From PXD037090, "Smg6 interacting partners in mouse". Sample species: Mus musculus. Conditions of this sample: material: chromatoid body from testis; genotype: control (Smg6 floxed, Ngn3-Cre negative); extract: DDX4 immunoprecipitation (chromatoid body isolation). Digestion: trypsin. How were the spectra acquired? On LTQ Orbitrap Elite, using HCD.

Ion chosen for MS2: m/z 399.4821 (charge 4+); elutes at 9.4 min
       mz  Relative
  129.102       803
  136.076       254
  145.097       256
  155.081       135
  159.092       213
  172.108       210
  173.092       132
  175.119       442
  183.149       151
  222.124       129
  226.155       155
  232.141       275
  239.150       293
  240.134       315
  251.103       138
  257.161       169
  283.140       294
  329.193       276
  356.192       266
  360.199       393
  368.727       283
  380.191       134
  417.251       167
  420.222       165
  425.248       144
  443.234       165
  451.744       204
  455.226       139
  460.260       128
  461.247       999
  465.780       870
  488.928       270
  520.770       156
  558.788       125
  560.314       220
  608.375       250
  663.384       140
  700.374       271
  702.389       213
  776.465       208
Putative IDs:
  TAPGQPLPPHGKPLGK (prob. 0.90)
Modified residues: none | Molecular formula: C73H119N21O19 | Monoisotopic mass: 1593.8991 Da | Error: +0.1 ppm | Share of listed intensity explained: 32% | Cleavages seen: 6 of 15 | Protein match: Cytoplasmic dynein 2 heavy chain 1 (Dync2h1, Q45VK7) | Residues: 2586-2601 | Observed mass: 1593.899 Da
Matched peaks:
- y1-H2O+, 129.102
- a2+, 145.097
- b2-H2O+, 155.081
- b2+, 173.092
- PGQ internal, 283.140
- y7++, 368.727
- PGQP internal, 380.191
- y8++, 417.251
- b5+, 455.226
- y9++, 465.780
- y13++, 663.384
Another precursor seems to contribute: KQPAPKPTALVTQGR (4+), giving y1+ 175.119, y2+ 232.141, b2+ 257.161, y3+ 360.199, b4+ 425.248, y4+ 461.247, y5+ 560.314